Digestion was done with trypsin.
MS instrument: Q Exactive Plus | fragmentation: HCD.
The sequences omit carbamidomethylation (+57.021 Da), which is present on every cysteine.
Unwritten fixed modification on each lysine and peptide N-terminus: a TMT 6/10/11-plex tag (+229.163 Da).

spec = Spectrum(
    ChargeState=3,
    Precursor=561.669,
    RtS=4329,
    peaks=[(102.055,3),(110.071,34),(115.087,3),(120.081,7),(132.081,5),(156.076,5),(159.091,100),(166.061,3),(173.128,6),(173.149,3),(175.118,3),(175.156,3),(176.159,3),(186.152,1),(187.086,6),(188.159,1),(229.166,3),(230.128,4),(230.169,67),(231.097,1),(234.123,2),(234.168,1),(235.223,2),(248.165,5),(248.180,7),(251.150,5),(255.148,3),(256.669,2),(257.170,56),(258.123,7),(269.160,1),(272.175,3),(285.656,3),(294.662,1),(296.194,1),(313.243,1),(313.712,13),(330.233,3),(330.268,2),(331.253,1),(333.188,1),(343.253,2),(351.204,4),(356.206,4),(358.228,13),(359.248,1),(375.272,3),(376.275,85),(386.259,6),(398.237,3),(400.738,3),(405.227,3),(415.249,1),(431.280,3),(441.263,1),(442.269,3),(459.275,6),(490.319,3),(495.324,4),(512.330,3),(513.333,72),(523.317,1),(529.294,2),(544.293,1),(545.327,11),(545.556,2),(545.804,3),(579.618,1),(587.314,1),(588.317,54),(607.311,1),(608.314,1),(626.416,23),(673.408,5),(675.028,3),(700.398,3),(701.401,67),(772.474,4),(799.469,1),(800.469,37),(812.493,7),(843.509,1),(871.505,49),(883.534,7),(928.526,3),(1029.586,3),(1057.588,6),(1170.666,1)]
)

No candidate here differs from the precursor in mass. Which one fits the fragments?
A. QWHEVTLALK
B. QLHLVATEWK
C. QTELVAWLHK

Candidate C: QTELVAWLHK. For the b and y ions, the match counts are 2 for A, 2 for B and 16 for C.

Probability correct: 99%
Fragment annotation: imm(E) 102.06 | imm(H) 110.07 | imm(W) 159.09 | internal AW-28 230.13 | cleaved tag 230.17 | internal TE 231.10 | internal LH 251.15 | y(2)^2 257.17 | internal AW 258.12 | y(3)^2 313.71 | a(1) 330.23 | b(1) 358.23 | y(1)-17 359.25 | y(1) 376.28 | y(4)-17^2 398.24 | a(2) 431.28 | b(2)-18 441.26 | y(5)^2 442.27 | b(2) 459.28 | y(2)-18 495.32 | y(2) 513.33 | b(3) 588.32 | y(3) 626.42 | a(4) 673.41 | b(4) 701.40 | a(5) 772.47 | b(5) 800.47 | y(4) 812.49 | a(6) 843.51 | b(6) 871.51 | y(5) 883.53 | a(7) 1029.59 | b(7) 1057.59 | b(8) 1170.67